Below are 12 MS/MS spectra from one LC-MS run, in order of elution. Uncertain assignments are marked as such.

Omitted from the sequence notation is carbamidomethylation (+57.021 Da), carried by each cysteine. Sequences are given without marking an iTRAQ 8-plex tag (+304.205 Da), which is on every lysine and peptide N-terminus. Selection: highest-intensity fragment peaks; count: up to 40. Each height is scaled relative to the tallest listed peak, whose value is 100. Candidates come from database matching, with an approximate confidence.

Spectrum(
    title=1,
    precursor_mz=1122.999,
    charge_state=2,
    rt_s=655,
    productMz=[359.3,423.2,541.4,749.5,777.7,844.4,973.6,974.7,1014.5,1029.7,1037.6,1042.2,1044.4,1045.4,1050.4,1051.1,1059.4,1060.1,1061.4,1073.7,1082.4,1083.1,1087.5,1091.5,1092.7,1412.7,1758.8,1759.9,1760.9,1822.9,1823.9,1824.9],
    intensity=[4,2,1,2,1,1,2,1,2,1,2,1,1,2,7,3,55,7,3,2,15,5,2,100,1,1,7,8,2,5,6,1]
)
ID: HVSSEEAM(ox)RECADM(ox)TR, good, 90%
Peak identities:
423.2  y_3
541.4  b_2
973.6  b_6
974.7  b_6 M+1
1822.9  b_13
1823.9  b_13 M+1

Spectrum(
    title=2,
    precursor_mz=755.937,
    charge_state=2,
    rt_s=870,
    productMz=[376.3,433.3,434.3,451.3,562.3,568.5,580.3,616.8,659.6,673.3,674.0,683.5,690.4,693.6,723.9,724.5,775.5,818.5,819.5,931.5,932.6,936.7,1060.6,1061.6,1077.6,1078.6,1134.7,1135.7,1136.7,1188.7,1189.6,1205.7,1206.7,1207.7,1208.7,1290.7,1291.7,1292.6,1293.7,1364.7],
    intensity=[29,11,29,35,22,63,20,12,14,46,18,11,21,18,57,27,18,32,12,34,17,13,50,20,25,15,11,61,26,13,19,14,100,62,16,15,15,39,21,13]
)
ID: EQQQIEK, firm, 98%
Peak identities:
433.3  y_1-H2O
434.3  b_1
451.3  y_1
562.3  b_2
580.3  y_2
673.3  b_3-NH3
690.4  b_3
693.6  y_3
818.5  b_4
819.5  b_4 M+1
931.5  b_5
1060.6  b_6
1061.6  b_6 M+1
1077.6  y_6
1078.6  y_6 M+1

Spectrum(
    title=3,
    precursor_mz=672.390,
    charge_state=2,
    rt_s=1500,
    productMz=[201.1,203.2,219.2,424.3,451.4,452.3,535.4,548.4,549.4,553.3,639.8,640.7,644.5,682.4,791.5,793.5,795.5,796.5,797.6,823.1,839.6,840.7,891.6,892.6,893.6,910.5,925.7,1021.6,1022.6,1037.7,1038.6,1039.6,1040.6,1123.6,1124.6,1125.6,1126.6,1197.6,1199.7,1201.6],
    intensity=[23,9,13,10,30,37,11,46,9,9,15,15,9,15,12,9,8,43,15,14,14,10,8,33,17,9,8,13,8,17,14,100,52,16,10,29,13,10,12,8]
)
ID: GGEFTPK, tentative, 60% or something else, tentative, 40%
Peak identities:
451.4  y_1
548.4  b_3 or y_2
796.5  y_4 or b_5
925.7  y_5

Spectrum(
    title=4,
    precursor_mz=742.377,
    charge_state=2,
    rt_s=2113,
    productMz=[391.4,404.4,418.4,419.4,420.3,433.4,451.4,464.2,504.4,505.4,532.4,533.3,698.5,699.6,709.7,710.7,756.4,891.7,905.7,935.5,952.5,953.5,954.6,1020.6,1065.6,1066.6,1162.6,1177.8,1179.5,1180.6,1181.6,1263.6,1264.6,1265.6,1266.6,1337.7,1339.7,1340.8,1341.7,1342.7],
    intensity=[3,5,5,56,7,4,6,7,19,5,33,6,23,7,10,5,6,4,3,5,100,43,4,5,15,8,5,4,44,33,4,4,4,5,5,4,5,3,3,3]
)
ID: NIPVYECER, firm, 99%
Peak identities:
391.4  a_1
419.4  b_1
420.3  b_1 M+1
464.2  y_3
504.4  a_2
532.4  b_2
756.4  y_5
891.7  b_5
935.5  y_7-NH3
952.5  y_7
953.5  y_7 M+1
1020.6  b_6
1065.6  y_8
1066.6  y_8 M+1
1162.6  b_7-H2O

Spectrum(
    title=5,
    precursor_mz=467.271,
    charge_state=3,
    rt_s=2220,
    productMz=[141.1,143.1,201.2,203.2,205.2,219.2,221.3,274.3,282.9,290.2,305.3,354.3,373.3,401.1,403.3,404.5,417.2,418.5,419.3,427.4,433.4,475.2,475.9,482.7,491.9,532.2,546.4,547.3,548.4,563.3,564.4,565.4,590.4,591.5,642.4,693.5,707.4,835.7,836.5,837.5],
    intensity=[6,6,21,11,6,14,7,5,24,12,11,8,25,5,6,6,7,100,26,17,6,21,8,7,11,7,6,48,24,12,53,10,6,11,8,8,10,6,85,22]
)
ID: EMAAELK, tentative, 40% or EMAAEIK, tentative, 40% or something else, speculative, 20%
Peak identities, assuming the first:
282.9  y_2++
354.3  b_4++
418.5  y_5++
546.4  y_2-H2O
547.3  b_2-H2O
564.4  y_2
693.5  y_3
707.4  b_4
835.7  y_5
836.5  b_5
837.5  b_5 M+1

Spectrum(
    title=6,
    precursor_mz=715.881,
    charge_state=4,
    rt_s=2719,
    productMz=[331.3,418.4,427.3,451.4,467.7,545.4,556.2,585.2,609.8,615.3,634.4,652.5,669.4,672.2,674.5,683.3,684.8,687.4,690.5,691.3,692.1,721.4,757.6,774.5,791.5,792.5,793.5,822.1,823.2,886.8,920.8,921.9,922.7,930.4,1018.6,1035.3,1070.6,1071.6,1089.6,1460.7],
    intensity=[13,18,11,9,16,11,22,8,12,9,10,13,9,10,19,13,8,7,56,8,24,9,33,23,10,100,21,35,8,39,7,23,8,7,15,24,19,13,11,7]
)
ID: ISESAPEAEELPPIAHGAPITDRR, good, 90%
Peak identities:
331.3  y_2
418.4  b_1
467.7  y_13+++
545.4  b_8++
615.3  y_17+++
634.4  b_3
652.5  y_12++
674.5  b_10++
690.5  y_19+++
692.1  y_13-H2O++
721.4  b_4
757.6  y_14++ or y_6
774.5  b_5-H2O
792.5  b_5
793.5  b_5 M+1
822.1  y_15++
886.8  y_16++
921.9  y_17++
1018.6  b_7
1035.3  y_19++
1070.6  y_20++
1089.6  b_8
1460.7  b_11

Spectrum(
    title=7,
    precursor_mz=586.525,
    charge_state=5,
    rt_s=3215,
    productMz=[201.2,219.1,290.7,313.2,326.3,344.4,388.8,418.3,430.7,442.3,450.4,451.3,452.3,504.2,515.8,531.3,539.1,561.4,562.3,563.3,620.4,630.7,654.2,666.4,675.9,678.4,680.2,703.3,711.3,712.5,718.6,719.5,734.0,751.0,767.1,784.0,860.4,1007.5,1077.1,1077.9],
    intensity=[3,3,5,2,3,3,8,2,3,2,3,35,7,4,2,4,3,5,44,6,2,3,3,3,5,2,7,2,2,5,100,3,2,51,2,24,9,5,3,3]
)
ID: ARFEELNADLFRGTLDPVEK, good, 90%
Peak identities:
290.7  y_2++
388.8  y_4++
451.3  y_1
452.3  y_1 M+1
562.3  y_2-H2O
675.9  b_9++
718.6  b_16+++
751.0  y_17+++ or b_17+++
784.0  b_18+++
1077.1  b_16++

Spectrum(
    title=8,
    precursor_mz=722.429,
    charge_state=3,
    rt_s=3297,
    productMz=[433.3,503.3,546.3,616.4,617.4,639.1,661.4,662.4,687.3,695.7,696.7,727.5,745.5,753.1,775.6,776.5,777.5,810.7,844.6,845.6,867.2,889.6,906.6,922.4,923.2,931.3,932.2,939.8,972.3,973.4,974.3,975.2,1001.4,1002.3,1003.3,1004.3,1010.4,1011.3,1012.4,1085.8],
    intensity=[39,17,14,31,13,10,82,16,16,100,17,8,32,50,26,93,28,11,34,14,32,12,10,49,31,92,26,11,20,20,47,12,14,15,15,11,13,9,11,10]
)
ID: QLDDLKVELSQLR, firm, 99%
Peak identities:
433.3  b_1
503.3  y_4
546.3  b_2
616.4  y_5
617.4  y_5 M+1
639.1  y_8++
661.4  b_3 or b_6++
695.7  y_9++
727.5  y_6-H2O
745.5  y_6
753.1  y_10++
775.6  b_8++
776.5  b_4
777.5  b_4 M+1
810.7  y_11++
844.6  y_7
845.6  y_7 M+1
867.2  y_12++
889.6  b_5
939.8  b_11++

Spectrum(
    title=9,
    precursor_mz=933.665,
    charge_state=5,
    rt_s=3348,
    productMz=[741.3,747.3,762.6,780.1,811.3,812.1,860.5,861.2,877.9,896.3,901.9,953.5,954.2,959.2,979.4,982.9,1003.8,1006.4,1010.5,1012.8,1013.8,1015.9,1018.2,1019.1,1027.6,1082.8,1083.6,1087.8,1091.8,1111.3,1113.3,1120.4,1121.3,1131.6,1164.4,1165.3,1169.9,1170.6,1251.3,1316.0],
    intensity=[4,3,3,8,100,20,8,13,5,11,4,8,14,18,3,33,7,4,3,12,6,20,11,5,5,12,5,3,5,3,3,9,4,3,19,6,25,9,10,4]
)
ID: HQQLLDLAQDHFSSVSQVYEEDAVPSITPCRFTGSEIR, good, 90%
Peak identities:
811.3  b_4 or y_14++
860.5  y_15++
896.3  y_16++
959.2  b_22+++
982.9  b_23+++
1012.8  b_15++
1018.2  y_18++
1082.8  y_19++
1120.4  b_17++
1164.4  y_20++
1169.9  b_18++
1251.3  b_19++
1316.0  b_20++

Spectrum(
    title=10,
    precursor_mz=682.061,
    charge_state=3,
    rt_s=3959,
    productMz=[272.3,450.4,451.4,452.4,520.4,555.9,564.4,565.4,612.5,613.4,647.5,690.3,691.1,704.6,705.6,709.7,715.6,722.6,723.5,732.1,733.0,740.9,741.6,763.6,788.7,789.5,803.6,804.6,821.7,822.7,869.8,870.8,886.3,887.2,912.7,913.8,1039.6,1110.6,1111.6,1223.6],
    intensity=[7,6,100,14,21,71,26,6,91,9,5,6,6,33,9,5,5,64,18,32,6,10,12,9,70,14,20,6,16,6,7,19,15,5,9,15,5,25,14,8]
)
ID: CANLFEALVGTLK, firm, 99%
Peak identities:
451.4  y_1
452.4  y_1 M+1
520.4  b_6++
555.9  b_7++
564.4  y_2
565.4  y_2 M+1
612.5  b_8++
647.5  y_3-H2O
690.3  b_10++
704.6  y_4-H2O
705.6  y_4-H2O M+1
722.6  y_4
723.5  y_4 M+1
732.1  b_11-H2O++
740.9  b_11++
763.6  b_4
788.7  b_12-H2O++
803.6  y_5-H2O
821.7  y_5
822.7  y_5 M+1
1039.6  b_6
1110.6  b_7
1111.6  b_7 M+1
1223.6  b_8

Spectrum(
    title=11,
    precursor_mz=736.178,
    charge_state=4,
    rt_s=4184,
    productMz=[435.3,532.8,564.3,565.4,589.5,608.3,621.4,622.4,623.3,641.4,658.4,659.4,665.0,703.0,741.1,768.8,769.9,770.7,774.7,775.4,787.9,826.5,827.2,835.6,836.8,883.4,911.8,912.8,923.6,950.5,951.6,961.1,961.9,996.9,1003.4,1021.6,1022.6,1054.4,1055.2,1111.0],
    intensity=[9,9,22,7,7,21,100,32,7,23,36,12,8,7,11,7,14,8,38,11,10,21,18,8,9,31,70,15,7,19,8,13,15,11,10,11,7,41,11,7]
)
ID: LKITPVDYLLGVADLTGELM(ox)R, firm, 99%
Peak identities:
435.3  y_3
564.3  y_4
565.4  y_4 M+1
589.5  y_11++
621.4  y_5
622.4  y_5 M+1
769.9  b_8++
826.5  b_9++
835.6  y_7
883.4  b_10++
911.8  b_11++
950.5  y_8
951.6  y_8 M+1
961.1  b_12++
996.9  b_13++
1021.6  y_9
1022.6  y_9 M+1
1054.4  b_14++
1111.0  b_15++

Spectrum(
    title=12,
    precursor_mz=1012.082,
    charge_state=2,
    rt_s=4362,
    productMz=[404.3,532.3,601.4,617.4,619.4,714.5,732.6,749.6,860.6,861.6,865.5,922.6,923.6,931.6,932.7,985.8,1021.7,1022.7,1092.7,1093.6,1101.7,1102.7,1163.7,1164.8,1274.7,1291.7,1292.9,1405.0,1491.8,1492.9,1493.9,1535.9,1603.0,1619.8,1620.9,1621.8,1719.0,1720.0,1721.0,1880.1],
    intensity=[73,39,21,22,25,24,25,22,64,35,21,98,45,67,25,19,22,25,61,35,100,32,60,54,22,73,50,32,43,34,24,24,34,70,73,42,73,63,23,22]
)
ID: VQSLQAAVGTFESILR, firm, 99%
Peak identities:
404.3  b_1
532.3  b_2
601.4  b_3-H2O
617.4  y_5
619.4  b_3
714.5  b_4-H2O
732.6  b_4
860.6  b_5
861.6  b_5 M+1
865.5  y_7
922.6  y_8
923.6  y_8 M+1
931.6  b_6
932.7  b_6 M+1
1021.7  y_9
1092.7  y_10
1093.6  y_10 M+1
1101.7  b_8
1102.7  b_8 M+1
1163.7  y_11
1164.8  y_11 M+1
1274.7  y_12-NH3
1291.7  y_12
1292.9  y_12 M+1
1405.0  y_13
1491.8  y_14
1492.9  y_14 M+1
1535.9  b_12
1619.8  y_15
1620.9  y_15 M+1
1719.0  b_14-NH3
1720.0  b_14-NH3 M+1

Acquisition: Sample: Rattus rattus. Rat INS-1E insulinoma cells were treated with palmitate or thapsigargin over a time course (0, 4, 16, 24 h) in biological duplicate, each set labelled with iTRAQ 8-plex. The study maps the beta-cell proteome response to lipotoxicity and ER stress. Experimental condition: material: INS-1E insulinoma cells; strain: INS-1E. Proteolytic enzyme: trypsin. Fragmentation by CID; spectra measured on LTQ Orbitrap Velos. Fragments were measured at unit resolution, so match them within 0.5 m/z.